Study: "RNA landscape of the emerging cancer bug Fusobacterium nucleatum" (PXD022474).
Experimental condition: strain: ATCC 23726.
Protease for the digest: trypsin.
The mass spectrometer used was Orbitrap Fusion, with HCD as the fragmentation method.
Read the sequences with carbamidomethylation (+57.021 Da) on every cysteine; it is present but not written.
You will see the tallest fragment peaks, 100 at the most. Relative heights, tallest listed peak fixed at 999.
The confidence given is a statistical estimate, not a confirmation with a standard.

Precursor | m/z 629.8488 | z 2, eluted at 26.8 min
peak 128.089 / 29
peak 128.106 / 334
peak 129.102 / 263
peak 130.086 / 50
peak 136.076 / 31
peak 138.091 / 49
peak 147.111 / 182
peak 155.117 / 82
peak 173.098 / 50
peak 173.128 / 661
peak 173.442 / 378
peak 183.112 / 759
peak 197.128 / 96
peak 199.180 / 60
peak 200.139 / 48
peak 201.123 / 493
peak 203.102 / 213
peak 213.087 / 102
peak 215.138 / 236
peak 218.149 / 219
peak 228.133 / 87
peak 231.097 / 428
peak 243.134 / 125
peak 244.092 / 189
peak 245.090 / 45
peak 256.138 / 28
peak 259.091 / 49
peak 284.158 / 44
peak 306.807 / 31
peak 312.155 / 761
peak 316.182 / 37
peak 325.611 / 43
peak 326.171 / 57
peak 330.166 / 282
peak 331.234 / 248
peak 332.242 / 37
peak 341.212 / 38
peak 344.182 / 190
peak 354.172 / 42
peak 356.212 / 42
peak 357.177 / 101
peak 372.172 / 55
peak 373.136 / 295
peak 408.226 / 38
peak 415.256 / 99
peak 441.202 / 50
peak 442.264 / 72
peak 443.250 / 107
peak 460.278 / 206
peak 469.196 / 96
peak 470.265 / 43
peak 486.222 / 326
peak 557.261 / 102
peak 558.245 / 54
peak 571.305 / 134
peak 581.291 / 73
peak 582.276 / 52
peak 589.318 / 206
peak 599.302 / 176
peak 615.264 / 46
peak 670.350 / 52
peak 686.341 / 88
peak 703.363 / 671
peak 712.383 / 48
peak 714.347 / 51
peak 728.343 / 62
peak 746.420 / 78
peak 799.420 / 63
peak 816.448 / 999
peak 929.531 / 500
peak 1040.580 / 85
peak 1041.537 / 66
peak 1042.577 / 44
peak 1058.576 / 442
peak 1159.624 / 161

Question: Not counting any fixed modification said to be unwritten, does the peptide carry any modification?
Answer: No modifications to list.

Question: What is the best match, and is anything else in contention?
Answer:
1) VTEIINEELAK (confident, 99%)

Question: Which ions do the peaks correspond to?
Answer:
129.10: y1-H2O
130.09: y1-NH3
147.11: y1
173.13: a2
183.11: b2-H2O
200.14: y2-H2O
201.12: b2
203.10: int(TE-CO)
213.09: int(TE-H2O)
215.14: int(EI-CO)
218.15: y2
228.13: int(IN)
231.10: int(TE)
243.13: int(EI)
244.09: int(NE)
259.09: int(EE)
312.16: b3-H2O
326.17: int(TEI-H2O)
330.17: b3
331.23: y3
344.18: int(TEI)
357.18: int(INE)
373.14: int(NEE)
415.26: a4
442.26: y4-H2O
443.25: b4
460.28: y4
470.27: int(EIIN)
486.22: int(INEE)
571.31: y5-H2O
589.32: y5
686.34: y6-NH3
703.36: y6
799.42: b7
816.45: y7
929.53: y8
1041.54: b9
1058.58: y9
1159.62: y10

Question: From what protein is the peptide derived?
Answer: Spermidine/putrescine import ATP-binding protein PotA (potA, Q8RI39), residues 246 to 256.

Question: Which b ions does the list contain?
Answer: b2, b3, b4, b7 and b9.

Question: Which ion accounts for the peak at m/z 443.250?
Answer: m/z 443.250 is due to b4, that is, the first 4 residues (VTEI), charge 1+.